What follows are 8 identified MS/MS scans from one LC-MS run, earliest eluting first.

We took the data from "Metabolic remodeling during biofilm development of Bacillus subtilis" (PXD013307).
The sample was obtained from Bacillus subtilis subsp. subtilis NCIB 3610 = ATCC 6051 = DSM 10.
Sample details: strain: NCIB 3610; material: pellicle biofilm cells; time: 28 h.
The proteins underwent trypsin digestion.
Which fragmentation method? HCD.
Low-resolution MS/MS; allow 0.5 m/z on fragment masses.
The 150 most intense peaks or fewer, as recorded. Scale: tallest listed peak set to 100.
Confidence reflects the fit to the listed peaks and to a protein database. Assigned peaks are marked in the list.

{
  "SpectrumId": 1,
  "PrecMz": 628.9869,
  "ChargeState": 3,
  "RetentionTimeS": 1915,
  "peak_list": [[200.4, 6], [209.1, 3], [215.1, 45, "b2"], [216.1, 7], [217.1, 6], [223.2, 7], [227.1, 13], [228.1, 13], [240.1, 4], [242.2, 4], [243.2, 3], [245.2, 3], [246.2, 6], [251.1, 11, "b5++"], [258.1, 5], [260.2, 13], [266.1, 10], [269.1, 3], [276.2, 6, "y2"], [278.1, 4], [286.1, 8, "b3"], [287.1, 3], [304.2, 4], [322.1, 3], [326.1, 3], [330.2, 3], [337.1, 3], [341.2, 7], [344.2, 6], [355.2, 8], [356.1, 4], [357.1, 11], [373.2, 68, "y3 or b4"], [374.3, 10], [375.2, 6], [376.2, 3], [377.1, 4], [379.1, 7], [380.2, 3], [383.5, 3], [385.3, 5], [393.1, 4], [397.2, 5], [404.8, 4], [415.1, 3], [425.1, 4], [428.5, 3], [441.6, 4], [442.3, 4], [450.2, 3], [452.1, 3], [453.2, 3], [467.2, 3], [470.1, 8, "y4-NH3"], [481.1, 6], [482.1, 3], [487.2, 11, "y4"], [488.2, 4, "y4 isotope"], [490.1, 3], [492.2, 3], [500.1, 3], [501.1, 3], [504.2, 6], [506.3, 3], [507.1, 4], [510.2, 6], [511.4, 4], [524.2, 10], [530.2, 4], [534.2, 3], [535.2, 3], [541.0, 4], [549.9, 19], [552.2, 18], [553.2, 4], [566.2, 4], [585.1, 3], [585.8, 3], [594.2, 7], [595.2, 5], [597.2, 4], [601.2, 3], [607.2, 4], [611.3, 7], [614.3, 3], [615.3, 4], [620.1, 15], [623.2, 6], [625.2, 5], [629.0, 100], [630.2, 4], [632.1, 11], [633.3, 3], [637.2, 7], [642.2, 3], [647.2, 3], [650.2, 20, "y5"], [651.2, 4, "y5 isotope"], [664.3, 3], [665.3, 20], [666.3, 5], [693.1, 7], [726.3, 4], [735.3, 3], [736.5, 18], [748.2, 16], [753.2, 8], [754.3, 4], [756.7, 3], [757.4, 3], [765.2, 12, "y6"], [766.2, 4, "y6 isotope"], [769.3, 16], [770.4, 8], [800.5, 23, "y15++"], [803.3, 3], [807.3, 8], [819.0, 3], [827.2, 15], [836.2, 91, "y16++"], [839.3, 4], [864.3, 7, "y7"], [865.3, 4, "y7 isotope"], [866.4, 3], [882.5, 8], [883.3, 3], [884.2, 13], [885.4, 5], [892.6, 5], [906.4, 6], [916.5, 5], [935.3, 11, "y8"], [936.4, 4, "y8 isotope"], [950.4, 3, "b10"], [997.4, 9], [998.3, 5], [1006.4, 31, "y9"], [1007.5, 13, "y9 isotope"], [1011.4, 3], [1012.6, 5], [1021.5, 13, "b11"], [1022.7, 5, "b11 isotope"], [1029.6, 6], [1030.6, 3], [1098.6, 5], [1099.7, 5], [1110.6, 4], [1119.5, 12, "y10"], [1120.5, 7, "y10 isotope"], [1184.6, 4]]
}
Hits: {"TLASQGAHIAAVDYNPEK": 0.99}
Monoisotopic mass: 1883.9377 Da
Matched intensity: 34%
Measured neutral mass: 1883.939 Da
Stretches of unproven order: T1-L2, S4-Q5, G6-H8, N15-P16, E17-K18

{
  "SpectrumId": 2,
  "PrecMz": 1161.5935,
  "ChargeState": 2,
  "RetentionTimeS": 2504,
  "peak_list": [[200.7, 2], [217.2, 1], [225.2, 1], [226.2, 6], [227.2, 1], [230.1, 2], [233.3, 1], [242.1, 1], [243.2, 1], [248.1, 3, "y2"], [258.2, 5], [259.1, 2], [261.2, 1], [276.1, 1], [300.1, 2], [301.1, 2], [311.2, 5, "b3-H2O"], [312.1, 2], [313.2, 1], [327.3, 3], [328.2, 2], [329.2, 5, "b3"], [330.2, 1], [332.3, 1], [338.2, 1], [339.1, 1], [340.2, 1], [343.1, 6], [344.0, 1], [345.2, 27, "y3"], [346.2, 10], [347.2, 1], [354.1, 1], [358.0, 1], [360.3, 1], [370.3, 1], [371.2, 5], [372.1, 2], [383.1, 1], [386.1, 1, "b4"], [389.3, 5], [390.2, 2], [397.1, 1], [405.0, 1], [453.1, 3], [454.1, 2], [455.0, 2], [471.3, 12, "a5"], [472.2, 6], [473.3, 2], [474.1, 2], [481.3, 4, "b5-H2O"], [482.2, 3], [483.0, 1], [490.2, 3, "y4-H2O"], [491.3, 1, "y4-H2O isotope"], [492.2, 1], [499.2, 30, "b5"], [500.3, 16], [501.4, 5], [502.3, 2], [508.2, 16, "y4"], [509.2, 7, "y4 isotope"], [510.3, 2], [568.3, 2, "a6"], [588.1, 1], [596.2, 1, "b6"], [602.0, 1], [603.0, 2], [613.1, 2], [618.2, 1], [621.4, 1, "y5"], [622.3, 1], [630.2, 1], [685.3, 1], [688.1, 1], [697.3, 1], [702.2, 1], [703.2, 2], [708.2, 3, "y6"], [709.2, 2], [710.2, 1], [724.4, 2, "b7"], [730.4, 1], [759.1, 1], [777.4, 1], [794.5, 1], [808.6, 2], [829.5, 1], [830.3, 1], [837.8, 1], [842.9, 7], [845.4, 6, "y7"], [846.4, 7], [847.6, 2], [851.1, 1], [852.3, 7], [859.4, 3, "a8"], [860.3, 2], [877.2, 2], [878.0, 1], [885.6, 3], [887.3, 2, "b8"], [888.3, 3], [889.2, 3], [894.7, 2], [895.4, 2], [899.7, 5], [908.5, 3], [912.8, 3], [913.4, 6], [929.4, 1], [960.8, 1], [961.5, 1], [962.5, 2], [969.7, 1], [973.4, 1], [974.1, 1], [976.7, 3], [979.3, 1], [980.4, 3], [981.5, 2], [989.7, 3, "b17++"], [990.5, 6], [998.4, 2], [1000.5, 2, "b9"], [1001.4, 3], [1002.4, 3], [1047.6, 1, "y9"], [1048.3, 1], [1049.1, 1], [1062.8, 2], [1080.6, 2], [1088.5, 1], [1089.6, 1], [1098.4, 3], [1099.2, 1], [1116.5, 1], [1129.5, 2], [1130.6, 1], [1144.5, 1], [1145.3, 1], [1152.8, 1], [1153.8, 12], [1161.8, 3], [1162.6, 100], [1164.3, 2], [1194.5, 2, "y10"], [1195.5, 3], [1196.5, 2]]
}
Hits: {"KAEGLPQYIQFSDHSIYPTK": 0.99}
Monoisotopic mass: 2321.1692 Da
Matched intensity: 27%
Measured neutral mass: 2321.172 Da
Stretches of unproven order: K1-E3, S12-D13, T19-K20

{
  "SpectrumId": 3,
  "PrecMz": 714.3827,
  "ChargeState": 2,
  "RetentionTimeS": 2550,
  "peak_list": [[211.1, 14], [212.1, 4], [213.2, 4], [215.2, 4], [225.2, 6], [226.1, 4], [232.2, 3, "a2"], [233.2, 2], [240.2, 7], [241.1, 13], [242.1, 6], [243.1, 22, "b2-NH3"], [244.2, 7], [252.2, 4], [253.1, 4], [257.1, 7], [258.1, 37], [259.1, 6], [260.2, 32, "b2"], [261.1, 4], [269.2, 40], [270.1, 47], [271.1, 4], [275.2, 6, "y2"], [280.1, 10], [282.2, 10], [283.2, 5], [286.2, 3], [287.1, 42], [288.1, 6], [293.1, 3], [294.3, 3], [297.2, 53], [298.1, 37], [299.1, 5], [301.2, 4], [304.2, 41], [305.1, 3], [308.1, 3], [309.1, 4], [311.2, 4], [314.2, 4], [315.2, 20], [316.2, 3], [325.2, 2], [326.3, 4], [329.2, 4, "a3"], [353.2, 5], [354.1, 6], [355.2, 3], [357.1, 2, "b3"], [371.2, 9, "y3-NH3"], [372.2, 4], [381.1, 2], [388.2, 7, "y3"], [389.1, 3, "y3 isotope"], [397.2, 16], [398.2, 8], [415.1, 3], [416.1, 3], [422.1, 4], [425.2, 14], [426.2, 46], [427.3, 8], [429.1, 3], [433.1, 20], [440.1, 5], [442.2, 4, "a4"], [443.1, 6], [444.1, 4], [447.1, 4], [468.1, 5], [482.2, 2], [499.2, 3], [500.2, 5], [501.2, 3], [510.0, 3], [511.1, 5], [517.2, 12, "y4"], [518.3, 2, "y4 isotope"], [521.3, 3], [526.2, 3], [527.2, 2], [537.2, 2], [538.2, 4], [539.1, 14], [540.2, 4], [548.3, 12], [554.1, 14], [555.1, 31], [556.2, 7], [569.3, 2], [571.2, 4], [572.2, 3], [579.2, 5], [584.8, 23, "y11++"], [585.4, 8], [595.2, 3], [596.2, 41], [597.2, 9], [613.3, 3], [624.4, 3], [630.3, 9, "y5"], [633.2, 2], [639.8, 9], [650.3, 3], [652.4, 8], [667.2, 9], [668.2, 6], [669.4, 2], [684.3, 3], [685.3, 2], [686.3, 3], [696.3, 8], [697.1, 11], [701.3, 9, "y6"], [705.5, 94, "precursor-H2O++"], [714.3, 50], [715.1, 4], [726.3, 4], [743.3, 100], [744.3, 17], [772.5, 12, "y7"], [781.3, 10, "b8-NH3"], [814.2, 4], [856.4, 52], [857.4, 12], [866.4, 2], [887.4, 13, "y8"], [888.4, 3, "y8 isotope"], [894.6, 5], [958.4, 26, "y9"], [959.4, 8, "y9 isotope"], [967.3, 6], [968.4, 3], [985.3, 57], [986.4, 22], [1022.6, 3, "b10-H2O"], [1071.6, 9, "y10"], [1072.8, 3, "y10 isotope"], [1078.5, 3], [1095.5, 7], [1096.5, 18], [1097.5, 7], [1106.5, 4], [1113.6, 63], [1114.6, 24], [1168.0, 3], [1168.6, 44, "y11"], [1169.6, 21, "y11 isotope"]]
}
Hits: {"MQPLADAAIELQK": 0.99}
Monoisotopic mass: 1426.7490 Da
Matched intensity: 22%
Measured neutral mass: 1426.751 Da
Stretches of unproven order: M1-Q2, Q12-K13

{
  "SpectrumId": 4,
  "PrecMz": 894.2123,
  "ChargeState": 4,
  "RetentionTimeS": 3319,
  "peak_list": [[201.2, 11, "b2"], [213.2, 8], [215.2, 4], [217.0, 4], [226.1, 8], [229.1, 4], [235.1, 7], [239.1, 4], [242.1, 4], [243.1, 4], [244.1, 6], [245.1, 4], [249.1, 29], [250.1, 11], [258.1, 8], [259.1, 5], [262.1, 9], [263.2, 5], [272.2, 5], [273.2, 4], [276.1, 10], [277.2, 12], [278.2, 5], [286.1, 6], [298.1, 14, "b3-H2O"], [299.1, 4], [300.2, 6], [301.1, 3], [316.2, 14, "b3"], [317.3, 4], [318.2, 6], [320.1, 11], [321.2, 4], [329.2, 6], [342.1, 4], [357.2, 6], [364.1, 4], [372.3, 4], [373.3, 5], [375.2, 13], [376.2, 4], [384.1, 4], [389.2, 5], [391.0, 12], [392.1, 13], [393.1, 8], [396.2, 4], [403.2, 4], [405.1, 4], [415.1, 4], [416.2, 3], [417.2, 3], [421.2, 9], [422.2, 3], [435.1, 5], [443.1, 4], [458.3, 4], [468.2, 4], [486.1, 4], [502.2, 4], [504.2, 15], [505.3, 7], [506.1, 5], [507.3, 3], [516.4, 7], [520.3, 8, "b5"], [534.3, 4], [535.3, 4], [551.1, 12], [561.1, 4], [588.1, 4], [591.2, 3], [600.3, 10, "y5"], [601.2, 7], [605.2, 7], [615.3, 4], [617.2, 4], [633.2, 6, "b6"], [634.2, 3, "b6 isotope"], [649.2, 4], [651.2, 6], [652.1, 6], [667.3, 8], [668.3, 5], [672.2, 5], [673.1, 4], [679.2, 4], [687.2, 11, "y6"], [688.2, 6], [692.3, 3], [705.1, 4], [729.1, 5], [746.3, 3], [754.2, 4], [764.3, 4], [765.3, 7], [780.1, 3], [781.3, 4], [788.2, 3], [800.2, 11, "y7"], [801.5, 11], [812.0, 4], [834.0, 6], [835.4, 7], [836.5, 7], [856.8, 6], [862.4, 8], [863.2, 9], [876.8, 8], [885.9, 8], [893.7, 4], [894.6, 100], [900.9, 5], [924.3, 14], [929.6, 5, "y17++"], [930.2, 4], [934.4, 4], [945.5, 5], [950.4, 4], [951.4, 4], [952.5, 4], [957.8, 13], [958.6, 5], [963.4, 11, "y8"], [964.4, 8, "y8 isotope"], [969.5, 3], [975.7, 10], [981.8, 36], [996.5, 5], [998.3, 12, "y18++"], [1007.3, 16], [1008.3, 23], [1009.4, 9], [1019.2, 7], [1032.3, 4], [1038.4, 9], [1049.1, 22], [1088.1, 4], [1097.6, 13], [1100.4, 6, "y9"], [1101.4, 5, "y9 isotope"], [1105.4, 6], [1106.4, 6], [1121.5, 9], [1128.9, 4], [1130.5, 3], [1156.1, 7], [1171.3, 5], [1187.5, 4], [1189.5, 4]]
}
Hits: {"VTDFGIATALSSTTITHTNSVLGSVHYLSPEQAR": 0.99}
Monoisotopic mass: 3572.8111 Da
Matched intensity: 12%
Measured neutral mass: 3572.820 Da
Stretches of unproven order: V1-T2, F4-G5, A7-T16, T18-V25, P30-R34

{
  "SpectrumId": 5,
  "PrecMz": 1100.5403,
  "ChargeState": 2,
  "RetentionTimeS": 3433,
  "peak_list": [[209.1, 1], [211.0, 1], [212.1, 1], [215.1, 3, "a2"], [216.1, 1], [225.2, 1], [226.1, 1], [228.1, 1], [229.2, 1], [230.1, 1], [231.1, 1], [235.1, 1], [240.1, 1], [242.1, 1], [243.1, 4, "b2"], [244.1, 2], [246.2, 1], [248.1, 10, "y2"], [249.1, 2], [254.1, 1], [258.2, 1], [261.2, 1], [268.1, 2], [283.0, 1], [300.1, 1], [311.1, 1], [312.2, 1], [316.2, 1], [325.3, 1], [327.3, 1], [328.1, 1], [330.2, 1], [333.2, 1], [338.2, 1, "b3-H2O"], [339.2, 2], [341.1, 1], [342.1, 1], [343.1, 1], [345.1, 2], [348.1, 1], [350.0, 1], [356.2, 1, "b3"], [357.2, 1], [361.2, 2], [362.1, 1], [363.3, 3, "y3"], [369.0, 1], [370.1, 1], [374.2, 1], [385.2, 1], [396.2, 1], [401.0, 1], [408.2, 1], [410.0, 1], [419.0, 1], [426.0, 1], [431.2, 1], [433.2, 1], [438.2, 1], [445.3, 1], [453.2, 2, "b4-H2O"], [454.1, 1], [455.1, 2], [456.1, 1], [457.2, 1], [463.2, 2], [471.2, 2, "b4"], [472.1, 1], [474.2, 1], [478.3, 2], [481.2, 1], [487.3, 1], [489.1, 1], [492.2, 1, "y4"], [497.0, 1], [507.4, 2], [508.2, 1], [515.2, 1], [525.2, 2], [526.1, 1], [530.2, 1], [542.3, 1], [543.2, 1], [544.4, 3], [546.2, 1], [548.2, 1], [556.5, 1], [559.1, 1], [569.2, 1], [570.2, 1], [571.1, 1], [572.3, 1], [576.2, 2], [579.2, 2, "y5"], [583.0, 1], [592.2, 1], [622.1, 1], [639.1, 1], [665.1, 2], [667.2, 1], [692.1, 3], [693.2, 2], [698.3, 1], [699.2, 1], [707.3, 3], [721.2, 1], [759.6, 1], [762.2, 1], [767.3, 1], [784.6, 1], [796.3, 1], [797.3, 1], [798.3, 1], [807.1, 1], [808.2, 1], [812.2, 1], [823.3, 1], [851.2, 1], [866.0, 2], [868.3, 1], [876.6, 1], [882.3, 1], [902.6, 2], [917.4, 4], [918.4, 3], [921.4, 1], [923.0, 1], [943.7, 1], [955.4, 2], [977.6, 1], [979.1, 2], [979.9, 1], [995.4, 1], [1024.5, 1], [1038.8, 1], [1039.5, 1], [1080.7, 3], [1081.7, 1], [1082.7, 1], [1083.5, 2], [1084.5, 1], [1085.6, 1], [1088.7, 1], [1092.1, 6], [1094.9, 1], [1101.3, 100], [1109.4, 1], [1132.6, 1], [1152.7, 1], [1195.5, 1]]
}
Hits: {"ELIDVLYERFDDLSEDTK": 0.99}
Monoisotopic mass: 2199.0583 Da
Matched intensity: 9%
Measured neutral mass: 2199.066 Da
Stretches of unproven order: E1-L2, V5-L13, T17-K18

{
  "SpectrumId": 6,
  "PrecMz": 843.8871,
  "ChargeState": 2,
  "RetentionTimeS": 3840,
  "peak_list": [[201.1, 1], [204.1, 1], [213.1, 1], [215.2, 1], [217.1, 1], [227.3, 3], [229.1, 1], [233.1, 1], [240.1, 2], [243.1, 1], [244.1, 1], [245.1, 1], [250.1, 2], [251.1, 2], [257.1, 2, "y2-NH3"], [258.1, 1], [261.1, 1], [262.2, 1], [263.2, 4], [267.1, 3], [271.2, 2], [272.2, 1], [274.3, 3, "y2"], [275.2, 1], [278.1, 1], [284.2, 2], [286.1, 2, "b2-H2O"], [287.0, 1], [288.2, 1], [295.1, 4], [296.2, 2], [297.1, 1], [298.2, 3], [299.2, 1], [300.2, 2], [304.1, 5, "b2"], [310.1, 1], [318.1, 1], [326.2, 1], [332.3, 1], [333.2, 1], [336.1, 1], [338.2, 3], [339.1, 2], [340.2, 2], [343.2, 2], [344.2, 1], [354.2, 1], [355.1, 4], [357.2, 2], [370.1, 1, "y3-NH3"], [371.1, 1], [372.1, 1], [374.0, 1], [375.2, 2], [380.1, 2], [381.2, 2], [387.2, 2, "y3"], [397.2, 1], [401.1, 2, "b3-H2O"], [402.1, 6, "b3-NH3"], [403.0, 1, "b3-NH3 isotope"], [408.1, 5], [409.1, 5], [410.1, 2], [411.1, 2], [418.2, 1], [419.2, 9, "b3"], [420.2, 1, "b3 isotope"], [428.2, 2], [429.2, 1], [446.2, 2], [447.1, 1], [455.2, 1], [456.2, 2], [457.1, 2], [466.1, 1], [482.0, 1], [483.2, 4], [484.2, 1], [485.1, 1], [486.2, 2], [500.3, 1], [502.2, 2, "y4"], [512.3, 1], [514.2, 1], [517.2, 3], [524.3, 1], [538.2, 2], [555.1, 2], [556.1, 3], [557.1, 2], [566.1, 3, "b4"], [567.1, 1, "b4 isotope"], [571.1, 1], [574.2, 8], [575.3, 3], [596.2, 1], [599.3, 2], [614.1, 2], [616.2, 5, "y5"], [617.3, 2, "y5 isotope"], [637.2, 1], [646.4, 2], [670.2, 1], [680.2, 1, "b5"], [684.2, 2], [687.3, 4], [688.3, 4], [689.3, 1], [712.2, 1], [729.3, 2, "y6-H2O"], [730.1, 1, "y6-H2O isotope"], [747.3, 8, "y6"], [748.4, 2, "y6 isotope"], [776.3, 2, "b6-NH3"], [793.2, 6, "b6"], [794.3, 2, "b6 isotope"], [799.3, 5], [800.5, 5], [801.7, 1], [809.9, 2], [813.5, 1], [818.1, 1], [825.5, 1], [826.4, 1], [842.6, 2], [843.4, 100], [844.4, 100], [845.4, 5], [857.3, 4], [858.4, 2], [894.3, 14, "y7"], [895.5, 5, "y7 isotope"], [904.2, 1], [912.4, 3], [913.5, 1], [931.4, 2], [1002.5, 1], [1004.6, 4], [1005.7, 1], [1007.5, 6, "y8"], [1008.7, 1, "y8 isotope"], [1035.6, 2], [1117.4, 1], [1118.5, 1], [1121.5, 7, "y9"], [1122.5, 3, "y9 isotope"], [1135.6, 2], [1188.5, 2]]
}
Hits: {"(+42.01)-NM(+15.99)DFNLFMNDIVR": 0.99}
Monoisotopic mass: 1685.7542 Da
Matched intensity: 21%
Measured neutral mass: 1685.760 Da
Stretches of unproven order: N1-M2, V12-R13

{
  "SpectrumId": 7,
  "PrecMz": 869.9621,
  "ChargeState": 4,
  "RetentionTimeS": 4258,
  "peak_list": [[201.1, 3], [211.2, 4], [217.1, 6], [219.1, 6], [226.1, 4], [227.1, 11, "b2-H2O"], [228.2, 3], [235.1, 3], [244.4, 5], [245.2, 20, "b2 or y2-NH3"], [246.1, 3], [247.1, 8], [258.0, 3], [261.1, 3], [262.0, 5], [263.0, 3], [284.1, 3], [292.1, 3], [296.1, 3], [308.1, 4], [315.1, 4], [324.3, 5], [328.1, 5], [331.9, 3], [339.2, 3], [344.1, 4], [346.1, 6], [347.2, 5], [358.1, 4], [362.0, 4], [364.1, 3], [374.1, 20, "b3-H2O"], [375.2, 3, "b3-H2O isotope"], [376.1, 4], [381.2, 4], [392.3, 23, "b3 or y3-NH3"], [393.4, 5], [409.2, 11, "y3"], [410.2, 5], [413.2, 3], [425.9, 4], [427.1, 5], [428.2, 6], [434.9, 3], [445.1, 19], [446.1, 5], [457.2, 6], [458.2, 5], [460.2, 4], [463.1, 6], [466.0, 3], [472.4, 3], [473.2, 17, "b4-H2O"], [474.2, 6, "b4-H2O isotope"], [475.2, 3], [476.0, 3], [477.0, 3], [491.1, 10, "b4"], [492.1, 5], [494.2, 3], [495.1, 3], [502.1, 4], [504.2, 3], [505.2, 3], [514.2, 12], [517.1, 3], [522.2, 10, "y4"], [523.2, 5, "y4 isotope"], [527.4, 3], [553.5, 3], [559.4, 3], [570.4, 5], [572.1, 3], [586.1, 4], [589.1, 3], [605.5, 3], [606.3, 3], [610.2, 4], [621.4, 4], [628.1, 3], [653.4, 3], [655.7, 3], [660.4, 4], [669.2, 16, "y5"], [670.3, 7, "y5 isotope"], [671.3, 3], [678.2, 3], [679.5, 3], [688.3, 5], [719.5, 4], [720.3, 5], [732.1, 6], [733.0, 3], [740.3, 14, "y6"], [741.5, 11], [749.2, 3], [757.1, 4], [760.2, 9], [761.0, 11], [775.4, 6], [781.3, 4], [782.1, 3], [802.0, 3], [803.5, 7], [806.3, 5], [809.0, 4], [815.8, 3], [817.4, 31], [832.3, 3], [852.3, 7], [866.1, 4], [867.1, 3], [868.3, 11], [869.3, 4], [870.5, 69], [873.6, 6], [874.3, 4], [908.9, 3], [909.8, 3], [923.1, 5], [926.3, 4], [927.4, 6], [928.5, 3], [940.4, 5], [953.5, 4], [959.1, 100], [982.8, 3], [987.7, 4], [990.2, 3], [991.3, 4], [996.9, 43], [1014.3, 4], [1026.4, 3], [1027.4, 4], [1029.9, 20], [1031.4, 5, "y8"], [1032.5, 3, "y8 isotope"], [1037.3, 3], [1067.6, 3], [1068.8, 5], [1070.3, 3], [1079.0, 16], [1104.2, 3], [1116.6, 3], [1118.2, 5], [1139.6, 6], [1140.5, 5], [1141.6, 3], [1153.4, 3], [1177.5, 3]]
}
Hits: {"EDFVLPGYRDVPQLIWHGLPLYQAFLFSR": 0.99}
Monoisotopic mass: 3475.8081 Da
Matched intensity: 18%
Measured neutral mass: 3475.819 Da
Stretches of unproven order: E1-V4, L5-L21, Y22-Q23, F27-R29

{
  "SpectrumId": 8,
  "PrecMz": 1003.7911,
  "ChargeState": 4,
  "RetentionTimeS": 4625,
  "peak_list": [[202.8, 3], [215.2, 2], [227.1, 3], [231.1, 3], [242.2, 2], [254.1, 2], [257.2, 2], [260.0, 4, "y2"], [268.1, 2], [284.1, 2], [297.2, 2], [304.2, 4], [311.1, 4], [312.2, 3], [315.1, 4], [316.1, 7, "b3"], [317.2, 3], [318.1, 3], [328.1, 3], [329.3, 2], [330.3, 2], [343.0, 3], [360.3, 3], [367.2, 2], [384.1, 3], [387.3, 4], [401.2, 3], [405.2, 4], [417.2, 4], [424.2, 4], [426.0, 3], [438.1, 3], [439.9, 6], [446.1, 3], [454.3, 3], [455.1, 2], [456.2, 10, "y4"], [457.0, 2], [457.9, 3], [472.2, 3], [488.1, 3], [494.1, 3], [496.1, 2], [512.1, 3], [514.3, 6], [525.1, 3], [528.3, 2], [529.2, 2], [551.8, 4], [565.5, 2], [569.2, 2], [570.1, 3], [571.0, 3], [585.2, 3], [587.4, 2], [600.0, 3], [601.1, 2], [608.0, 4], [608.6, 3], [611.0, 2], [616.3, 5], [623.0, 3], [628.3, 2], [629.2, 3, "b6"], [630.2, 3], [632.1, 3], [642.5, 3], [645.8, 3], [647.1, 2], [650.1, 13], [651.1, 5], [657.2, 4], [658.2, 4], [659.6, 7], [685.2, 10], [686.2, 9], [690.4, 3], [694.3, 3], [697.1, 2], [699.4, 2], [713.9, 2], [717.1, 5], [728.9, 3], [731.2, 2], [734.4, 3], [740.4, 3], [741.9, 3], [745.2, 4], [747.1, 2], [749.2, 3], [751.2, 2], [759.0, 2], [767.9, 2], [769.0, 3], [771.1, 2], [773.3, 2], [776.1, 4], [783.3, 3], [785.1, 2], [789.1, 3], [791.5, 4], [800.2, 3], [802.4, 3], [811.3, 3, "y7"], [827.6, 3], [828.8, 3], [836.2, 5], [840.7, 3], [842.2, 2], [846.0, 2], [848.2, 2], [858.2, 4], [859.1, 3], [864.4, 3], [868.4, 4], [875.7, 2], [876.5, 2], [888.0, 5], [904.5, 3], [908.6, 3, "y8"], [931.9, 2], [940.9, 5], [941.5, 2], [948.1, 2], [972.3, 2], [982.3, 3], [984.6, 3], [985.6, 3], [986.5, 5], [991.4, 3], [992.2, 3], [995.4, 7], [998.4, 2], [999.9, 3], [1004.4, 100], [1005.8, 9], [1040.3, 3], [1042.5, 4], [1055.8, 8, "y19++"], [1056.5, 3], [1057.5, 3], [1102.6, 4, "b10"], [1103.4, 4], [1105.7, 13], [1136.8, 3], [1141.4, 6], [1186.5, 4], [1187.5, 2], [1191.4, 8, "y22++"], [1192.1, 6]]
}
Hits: {"AMILAEKETDITALMTAVTEEAEASLNRTPELLPVLK": 0.99}
Monoisotopic mass: 4011.1160 Da
Matched intensity: 8%
Measured neutral mass: 4011.135 Da
Stretches of unproven order: A1-I3, L4-E6, K7-D10, I11-M15, T16-V18, T19-T29, E31-L33, P34-V35, L36-K37